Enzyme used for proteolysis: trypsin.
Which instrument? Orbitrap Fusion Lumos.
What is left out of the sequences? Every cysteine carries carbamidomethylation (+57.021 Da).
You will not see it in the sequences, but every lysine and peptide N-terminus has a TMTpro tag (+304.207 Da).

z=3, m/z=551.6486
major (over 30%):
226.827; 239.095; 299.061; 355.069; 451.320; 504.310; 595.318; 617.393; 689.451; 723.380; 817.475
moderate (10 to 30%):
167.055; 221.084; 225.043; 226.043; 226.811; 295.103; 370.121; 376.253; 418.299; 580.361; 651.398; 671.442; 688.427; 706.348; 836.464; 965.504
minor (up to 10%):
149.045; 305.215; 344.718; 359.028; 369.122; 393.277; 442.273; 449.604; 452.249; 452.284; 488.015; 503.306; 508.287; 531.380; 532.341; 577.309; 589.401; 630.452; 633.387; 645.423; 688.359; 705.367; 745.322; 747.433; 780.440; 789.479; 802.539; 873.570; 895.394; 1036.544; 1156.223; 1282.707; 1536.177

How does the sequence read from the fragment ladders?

Since the precursor at m/z 551.6486 has charge 3+, its neutral mass is 1651.924 Da.

For the y series, read from the C-terminus and start from water plus a proton (19.018):
y(n) 508.287: +489.269 = unidentified residues
y(n) 595.318: +87.031 = S
y(n) 723.380: +128.062 = Q
y(n) 836.464: +113.084 = L/I
y(n) 965.504: +129.040 = E
y(n) 1036.544: +71.040 = A
The last y ion falls 616.39 short of MH+, which corresponds to unidentified residues

Take a proton (1.007) as the start and read the b series from the N-terminus:
b1 376.253: +375.246 = A with the terminal +304.21
b2 504.310: +128.057 = Q
b3 617.393: +113.083 = L/I
b4 688.427: +71.034 = A
b5 817.475: +129.048 = E

Sequence with mass gaps: AQLAELQS(489.269 Da). Any L could be I.

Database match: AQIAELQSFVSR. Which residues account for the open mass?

489.269 Da is FVSR, whose residues add up to 489.270.
Total: 1651.922 Da calculated, 1651.924 Da from the precursor.

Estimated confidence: 0.99
Peak labels: 305.22 (tag ion), 376.25 (b1), 504.31 (b2), 508.29 (y4), 577.31 (y5-H2O), 589.40 (a3), 595.32 (y5), 617.39 (b3), 688.43 (b4), 705.37 (y6-H2O), 706.35 (y6-NH3), 723.38 (y6), 789.48 (a5), 817.48 (b5), 836.46 (y7), 965.50 (y8), 1036.54 (y9)
Further peaks fit a co-eluting peptide: ILGTIAEAEK [z=3] - 451.32 (y1), 531.38 (b2), 580.36 (y2), 651.40 (y3), 689.45 (b4), 780.44 (y4), 802.54 (b5), 873.57 (b6)